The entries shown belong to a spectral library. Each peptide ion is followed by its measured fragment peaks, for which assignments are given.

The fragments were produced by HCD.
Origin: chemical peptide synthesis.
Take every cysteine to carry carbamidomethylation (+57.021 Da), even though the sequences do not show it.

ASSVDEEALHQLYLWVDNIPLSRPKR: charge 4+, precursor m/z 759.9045
113.071(52)
131.082(203) "a_2"
136.076(126) "Y immonium"
141.102(59)
159.077(260) "b_2"
159.092(132) "W immonium"
159.113(167) "int. SV-CO"
175.119(121) "y_1"
187.108(57) "int. SV"
210.087(129)
228.098(298) "b_3-H2O"
246.108(41) "b_3"
299.171(90)
302.134(38) "int. SVD"
317.182(69) "a_4"
327.166(172) "b_4-H2O"
345.176(38) "b_4"
427.272(58) "y_7^2"
445.157(41) "int. DEEA"
488.608(41)
494.284(98) "y_12^3"
531.980(44) "y_13^3"
540.835(195) "y_9^2"
584.267(78) "b_11^2"
598.349(416) "y_10^2"
626.812(66)
634.304(38)
640.810(78) "b_12^2"
647.883(539) "y_11^2"
712.401(120) "y_17^3"
712.735(172) "y_17^3 M+1"
715.884(69)
716.133(108)
716.386(83)
722.336(44) "b_13^2"
740.923(734) "y_12^2"
744.889(41)
750.101(47) "y_18^3"
755.401(69) "p-H2O^4"
755.651(84) "p-NH3^4"
755.902(109) "p-NH3^4 M+1"
773.774(103) "y_19^3"
797.465(380) "y_13^2"
811.120(58)
816.788(126) "y_20^3"
853.800(51)
859.802(172) "y_21^3"
860.138(335) "y_21^3 M+1"
878.997(298) "y_14^2"
892.139(38)
892.473(68)
895.478(42)
898.145(999) "y_22^3"
931.168(340) "y_23^3"
935.541(81) "y_15^2"
936.040(117) "y_15^2 M+1"
954.508(80)
960.179(653) "y_24^3"
983.520(40)
989.191(124) "y_25^3"
992.852(46)
999.569(104) "y_16^2"
1068.097(117) "y_17^2"
1280.612(38) "b_12"
Posterior probability: 0.99